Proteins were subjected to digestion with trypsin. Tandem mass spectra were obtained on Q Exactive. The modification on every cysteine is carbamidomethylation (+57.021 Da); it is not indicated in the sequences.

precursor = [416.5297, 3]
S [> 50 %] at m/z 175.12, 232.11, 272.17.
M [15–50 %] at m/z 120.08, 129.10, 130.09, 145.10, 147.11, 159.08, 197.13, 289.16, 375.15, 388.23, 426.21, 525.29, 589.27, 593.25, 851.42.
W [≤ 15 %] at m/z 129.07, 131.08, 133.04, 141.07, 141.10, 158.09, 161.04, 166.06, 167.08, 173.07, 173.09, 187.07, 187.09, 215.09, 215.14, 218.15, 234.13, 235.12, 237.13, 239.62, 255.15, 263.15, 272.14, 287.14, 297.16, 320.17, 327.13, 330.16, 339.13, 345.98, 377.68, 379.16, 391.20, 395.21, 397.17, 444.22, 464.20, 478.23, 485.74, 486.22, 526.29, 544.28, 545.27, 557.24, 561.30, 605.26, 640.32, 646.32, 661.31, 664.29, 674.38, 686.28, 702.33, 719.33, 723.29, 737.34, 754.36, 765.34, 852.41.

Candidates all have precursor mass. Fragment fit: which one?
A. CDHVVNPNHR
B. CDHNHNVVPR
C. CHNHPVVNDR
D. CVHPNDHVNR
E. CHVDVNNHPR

Chosen: D (CVHPNDHVNR). Counting the matched b and y ions gives 2 for A, 3 for B, 2 for C, 13 for D and 6 for E.

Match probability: 0.99
Assigned peaks: 133.04 = a1 | 158.09 = y1-NH3 | 175.12 = y1 | 232.11 = a2 | 235.12 = HP internal | 237.13 = VH internal | 263.15 = y4²⁺ | 272.14 = y2-NH3 | 289.16 = y2 | 327.13 = PND internal | 330.16 = y8³⁺ | 377.68 = y6²⁺ | 379.16 = b3-H2O | 388.23 = y3 | 397.17 = b3 | 426.21 = y7²⁺ | 485.74 = y8-H2O²⁺ | 525.29 = y4 | 544.28 = y9²⁺ | 640.32 = y5 | 723.29 = b6 | 737.34 = y6-NH3 | 754.36 = y6 | 851.42 = y7